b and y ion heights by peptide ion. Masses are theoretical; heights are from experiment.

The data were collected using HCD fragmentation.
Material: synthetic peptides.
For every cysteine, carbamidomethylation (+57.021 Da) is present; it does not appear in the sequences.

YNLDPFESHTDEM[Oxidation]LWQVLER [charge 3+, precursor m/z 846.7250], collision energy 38
175.119 <26> <y1>
278.114 <100> <b2>
304.162 <11> <y2>
391.198 <5> <b3>
417.246 <18> <y3>
506.225 <6> <b4>
516.314 <20> <y4>
644.373 <27> <y5>
786.877 <6> <y12++>
830.452 <31> <y6>
943.536 <16> <y7>
968.449 <2> <y15++>
1016.975 <9> <y16++>
1219.614 <5> <y9>
1334.641 <5> <y10>
1435.689 <7> <y11>

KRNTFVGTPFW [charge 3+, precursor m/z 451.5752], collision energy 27
205.097 <100> <y1>
324.185 <1> <b5++>
352.166 <7> <y2>
373.719 <3> <b6++>
402.230 <3> <b7++>
449.218 <4> <y3>
452.754 <53> <b8++>
501.280 <38> <b9++>
574.814 <47> <b10++>
647.362 <3> <b5>
746.431 <9> <b6>
803.452 <6> <b7>
904.500 <19> <b8>

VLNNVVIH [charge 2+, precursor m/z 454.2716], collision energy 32
156.077 <49> <y1>
213.160 <34> <b2>
269.161 <53> <y2>
327.203 <5> <b3>
368.229 <34> <y3>
404.737 <8> <y7++>
441.246 <8> <b4>
467.298 <11> <y4>
540.314 <19> <b5>
581.341 <23> <y5>
695.383 <100> <y6>
808.468 <26> <y7>

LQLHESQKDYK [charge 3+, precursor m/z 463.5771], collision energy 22
147.113 <3> <y1>
242.150 <22> <b2>
310.176 <62> <y2>
355.234 <2> <b3>
384.698 <3> <y6++>
425.203 <1> <y3>
449.219 <3> <y7++>
482.764 <2> <b8++>
492.293 <1> <b4>
517.749 <18> <y8++>
540.278 <100> <b9++>
553.298 <2> <y4>
574.291 <81> <y9++>
621.336 <2> <b5>
621.809 <2> <b10++>
638.320 <23> <y10++>
768.389 <1> <y6>
897.431 <2> <y7>

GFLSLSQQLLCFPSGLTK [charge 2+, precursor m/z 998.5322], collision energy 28
147.113 <5> <y1>
205.097 <5> <b2>
248.160 <14> <y2>
318.181 <13> <b3>
405.213 <17> <b4>
418.266 <14> <y4>
518.297 <6> <b5>
602.351 <100> <y6>
605.329 <5> <b6>
749.419 <52> <y7>
861.446 <11> <b8>
896.487 <5> <y16++>
909.450 <65> <y8>
974.531 <16> <b9>
1022.534 <57> <y9>
1087.615 <11> <b10>
1135.618 <40> <y10>
1247.645 <5> <b11>
1263.677 <30> <y11>
1391.735 <17> <y12>
1478.767 <30> <y13>

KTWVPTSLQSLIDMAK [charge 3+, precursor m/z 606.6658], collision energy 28
147.113 <7> <y1>
218.150 <7> <y2>
230.150 <4> <b2>
306.679 <2> <b5++>
345.696 <3> <y6++>
349.190 <14> <y3>
357.203 <3> <b6++>
389.212 <3> <y7++>
400.719 <2> <b7++>
453.242 <9> <y8++>
457.261 <2> <b8++>
464.217 <27> <y4>
509.784 <4> <y9++>
515.298 <65> <b4>
521.290 <3> <b9++>
564.806 <6> <b10++>
577.301 <52> <y5>
612.350 <4> <b5>
652.350 <33> <y12++>
690.385 <30> <y6>
701.884 <2> <y13++>
713.398 <11> <b6>
735.404 <1> <b13++>
777.417 <100> <y7>
800.430 <48> <b7>
905.476 <40> <y8>
913.514 <27> <b8>
1018.560 <4> <y9>
1041.573 <4> <b9>
1105.592 <6> <y10>
1128.605 <4> <b10>
1206.640 <2> <y11>

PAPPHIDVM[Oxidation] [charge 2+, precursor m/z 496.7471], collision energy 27
166.053 <100> <y1>
169.097 <34> <b2>
250.634 <2> <b5++>
265.122 <10> <y2>
266.150 <2> <b3>
307.176 <2> <b6++>
364.690 <8> <b7++>
380.149 <5> <y3>
412.702 <33> <y7++>
414.224 <8> <b8++>
493.233 <4> <y4>
500.262 <6> <b5>
613.346 <11> <b6>
630.292 <9> <y5>
727.344 <6> <y6>
728.373 <6> <b7>
824.397 <71> <y7>
827.441 <18> <b8>
895.434 <10> <y8>

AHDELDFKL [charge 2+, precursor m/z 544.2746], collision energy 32
132.102 <5> <y1>
209.103 <100> <b2>
260.197 <36> <y2>
324.130 <27> <b3>
407.265 <29> <y3>
453.173 <26> <b4>
478.727 <2> <b8++>
508.756 <20> <y8++>
522.292 <5> <y4>
566.257 <16> <b5>
635.376 <3> <y5>
681.284 <59> <b6>
764.419 <4> <y6>
828.352 <21> <b7>
879.446 <17> <y7>
956.447 <2> <b8>

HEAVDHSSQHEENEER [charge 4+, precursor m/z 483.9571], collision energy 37
175.119 <51> <y1>
267.109 <98> <b2>
304.162 <72> <y2>
338.146 <33> <b3>
345.154 <32> <b6++>
376.832 <8> <b10+++>
388.670 <16> <b7++>
419.846 <8> <b11+++>
432.186 <13> <b8++>
433.204 <17> <y3>
437.214 <20> <b4>
461.196 <7> <y11+++>
462.860 <5> <b12+++>
471.699 <40> <y7++>
496.215 <26> <b9++>
499.538 <4> <y12+++>
547.247 <65> <y4>
552.241 <100> <b5>
556.240 <8> <y14+++>
564.745 <9> <b10++>
579.245 <9> <y9++>
622.761 <23> <y10++>
676.290 <94> <y5>
689.300 <7> <b6>
691.290 <8> <y11++>
748.803 <7> <y12++>
776.332 <2> <b7>
805.332 <85> <y6>
815.330 <2> <b14++>
863.364 <4> <b8>
942.391 <28> <y7>
991.423 <13> <b9>
1157.482 <6> <y9>
1244.514 <6> <y10>